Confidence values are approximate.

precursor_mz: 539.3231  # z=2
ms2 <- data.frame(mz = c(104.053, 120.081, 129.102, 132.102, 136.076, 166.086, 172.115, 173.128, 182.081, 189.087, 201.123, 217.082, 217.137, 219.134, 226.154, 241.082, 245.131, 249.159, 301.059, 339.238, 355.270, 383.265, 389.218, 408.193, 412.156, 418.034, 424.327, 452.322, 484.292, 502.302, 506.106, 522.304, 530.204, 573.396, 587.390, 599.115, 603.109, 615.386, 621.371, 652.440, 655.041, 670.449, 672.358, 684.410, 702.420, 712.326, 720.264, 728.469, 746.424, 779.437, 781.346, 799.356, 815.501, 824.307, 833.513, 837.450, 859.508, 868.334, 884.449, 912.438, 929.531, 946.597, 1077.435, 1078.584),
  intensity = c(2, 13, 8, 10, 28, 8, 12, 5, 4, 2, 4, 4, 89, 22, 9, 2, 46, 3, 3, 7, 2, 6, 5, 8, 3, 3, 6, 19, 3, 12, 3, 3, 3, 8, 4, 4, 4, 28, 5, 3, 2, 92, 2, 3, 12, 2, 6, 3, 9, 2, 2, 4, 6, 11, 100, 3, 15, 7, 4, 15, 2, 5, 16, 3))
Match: MLYPKLISL
Confidence: 0.99
Also possible: none in contention
PTMs: none
Chemical formula: C52H88N10O12S
Precursor error: +1.2 ppm
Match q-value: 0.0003
From protein: Cytosolic carboxypeptidase-like protein 5 (AGBL5, Q8NDL9)
Residues whose order the peaks leave open: K5-L6
What each peak is: 132.102 = y1+, 219.134 = y2+, 573.396 = y5+, 670.449 = y6+, 833.513 = y7+, 946.597 = y8+, 245.131 = b2+, 408.193 = b3+, 746.424 = b6+, 859.508 = b7+, 201.123 = y2-H2O+, 652.440 = y6-H2O+, 815.501 = y7-H2O+, 217.137 = a2+, 226.154 = int. PK, 339.238 = int. PKL, 355.270 = int. KLI, 389.218 = int. YPK, 452.322 = int. PKLI, 502.302 = int. LYPK, 104.053 = imm M, 136.076 = imm Y

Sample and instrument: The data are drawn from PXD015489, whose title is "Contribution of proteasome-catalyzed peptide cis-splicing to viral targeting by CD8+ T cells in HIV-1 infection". Taxon: Homo sapiens. The sample: strain: C8166; material: T cell line cells; treatment: uninfected; extract: HLA class I-bound peptides (W6/32 immunoprecipitation). No protease digestion was performed before the peptides were measured. Spectra were acquired on Orbitrap Fusion Lumos.